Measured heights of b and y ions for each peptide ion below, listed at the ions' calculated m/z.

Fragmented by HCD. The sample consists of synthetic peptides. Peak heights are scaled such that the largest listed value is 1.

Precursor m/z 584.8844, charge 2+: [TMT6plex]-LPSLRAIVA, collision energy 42
189.123   0.11 y2 / 343.254   0.76 b1 / 398.766   0.36 b5²⁺ / 434.284   0.13 b6²⁺ / 440.307   0.02 b2 / 490.826   0.15 b7²⁺ / 527.339   0.28 b3 / 529.346   0.05 y5 / 540.361   0.07 b8²⁺ / 640.423   0.17 b4 /
642.430   0.05 y6 / 729.462   0.05 y7 / 796.524   0.04 b5 / 826.515   1.00 y8 / 980.645   0.01 b7

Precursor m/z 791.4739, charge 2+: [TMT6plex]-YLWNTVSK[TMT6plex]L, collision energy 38
393.234   1.00 b1 / 489.360   0.18 y2 / 506.318   0.73 b2 / 576.392   0.46 y3 / 675.460   0.20 y4 / 692.397   0.23 b3 / 725.927   0.14 b8²⁺ / 776.508   0.22 y5 / 806.440   0.22 b4 / 890.551   0.31 y6 /
907.488   0.19 b5 / 1006.556   0.14 b6 / 1076.630   0.28 y7 / 1093.588   0.07 b7 / 1189.714   0.17 y8

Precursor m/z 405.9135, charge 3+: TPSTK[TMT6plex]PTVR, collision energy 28
175.119   0.06 y1 / 199.108   0.14 b2 / 236.648   0.05 y4²⁺ / 286.140   0.02 b3 / 372.726   0.14 b5²⁺ / 375.235   0.02 y3 / 415.276   0.13 y5²⁺ / 465.800   0.24 y6²⁺ / 472.288   0.53 y4 / 509.316   1.00 y7²⁺ /
557.843   0.34 y8²⁺

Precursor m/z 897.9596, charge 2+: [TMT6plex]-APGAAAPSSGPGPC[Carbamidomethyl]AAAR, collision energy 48
175.119   0.41 y1 / 246.156   0.08 y2 / 301.207   1.00 b1 / 317.193   0.07 y3 / 388.230   0.11 y4 / 398.260   0.06 b2 / 455.282   0.19 b3 / 526.319   0.38 b4 / 597.356   0.32 b5 / 645.314   0.09 y6 /
668.393   0.27 b6 / 702.335   0.05 y7 / 799.388   0.13 y8 / 856.409   0.13 y9 / 943.441   0.07 y10 / 996.531   0.06 b10 / 1030.474   0.06 y11 / 1127.526   0.18 y12 / 1198.563   0.04 y13 / 1269.600   0.03 y14 /
1494.712   0.09 y17

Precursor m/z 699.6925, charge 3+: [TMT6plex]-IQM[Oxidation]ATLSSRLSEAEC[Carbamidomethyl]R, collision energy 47
175.119   0.69 y1 / 335.150   1.00 y2 / 343.254   0.68 b1 / 464.192   0.07 y3 / 471.313   0.57 b2 / 510.748   0.10 y8²⁺ / 535.229   0.36 y4 / 554.264   0.07 y9²⁺ / 597.780   0.03 y10²⁺ / 618.348   0.05 b3 /
654.322   0.12 y11²⁺ / 664.272   0.09 y5 / 740.365   0.07 y13²⁺ / 751.304   0.35 y6 / 790.433   0.02 b5 / 864.388   0.20 y7

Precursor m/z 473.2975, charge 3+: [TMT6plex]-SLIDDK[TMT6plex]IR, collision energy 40
175.119   1.00 y1 / 288.203   0.09 y2 / 317.202   0.44 b1 / 323.234   0.68 y3²⁺ / 380.748   0.80 y4²⁺ / 430.286   0.79 b2 / 438.261   0.05 y5²⁺ / 494.803   0.06 y6²⁺ / 543.370   0.23 b3 / 551.345   0.11 y7²⁺ /
565.845   0.47 b6²⁺ / 645.461   0.05 y3 / 658.397   0.50 b4 / 760.488   0.05 y4 / 773.424   0.54 b5 / 875.515   0.08 y5 / 988.599   0.08 y6

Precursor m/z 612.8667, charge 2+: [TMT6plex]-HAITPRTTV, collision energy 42
110.071   0.40 immonium H / 219.134   0.15 y2 / 326.703   0.10 b4²⁺ / 367.229   0.97 b1 / 438.266   1.00 b2 / 453.280   0.25 b6²⁺ / 551.350   0.76 b3 / 573.336   0.50 y5 / 652.398   0.74 b4 / 674.383   0.17 y6 /
787.467   0.21 y7 / 858.504   0.88 y8

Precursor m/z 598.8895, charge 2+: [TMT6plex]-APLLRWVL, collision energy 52
132.102   0.03 y1 / 231.170   0.12 y2 / 301.207   1.00 b1 / 390.768   0.07 b5²⁺ / 398.260   0.26 b2 / 511.344   0.73 b3 / 573.351   0.06 y4 / 624.428   0.15 b4 / 686.435   0.03 y5 / 799.519   0.02 y6 /
896.572   0.04 y7

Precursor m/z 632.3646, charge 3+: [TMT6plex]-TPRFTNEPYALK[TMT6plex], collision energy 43
292.690   0.20 b3²⁺ / 331.218   0.52 b1 / 366.224   0.03 b4²⁺ / 376.276   1.00 y1 / 410.760   0.02 y5²⁺ / 416.748   0.05 b5²⁺ / 473.769   0.16 b6²⁺ / 489.360   0.63 y2 / 538.290   0.34 b7²⁺ / 560.397   0.66 y3 /
584.372   0.03 b3 / 586.817   0.34 b8²⁺ / 668.348   0.25 b9²⁺ / 703.867   0.10 b10²⁺ / 723.460   0.29 y4 / 760.409   0.01 b11²⁺ / 782.938   0.05 y11²⁺ / 820.513   0.42 y5 / 832.488   0.02 b5 / 946.531   0.06 b6 /
949.556   0.02 y6 / 1063.599   0.02 y7 / 1075.573   0.09 b7 / 1311.715   0.02 y9 / 1335.689   0.04 b9 / 1406.727   0.03 b10

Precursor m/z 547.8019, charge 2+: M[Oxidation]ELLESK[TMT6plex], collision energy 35
277.085   0.75 b2 / 376.276   0.35 y1 / 390.169   0.78 b3 / 463.308   0.97 y2 / 503.253   0.02 b4 / 592.350   1.00 y3 / 705.434   0.95 y4 / 818.518   0.32 y5 / 947.561   0.05 y6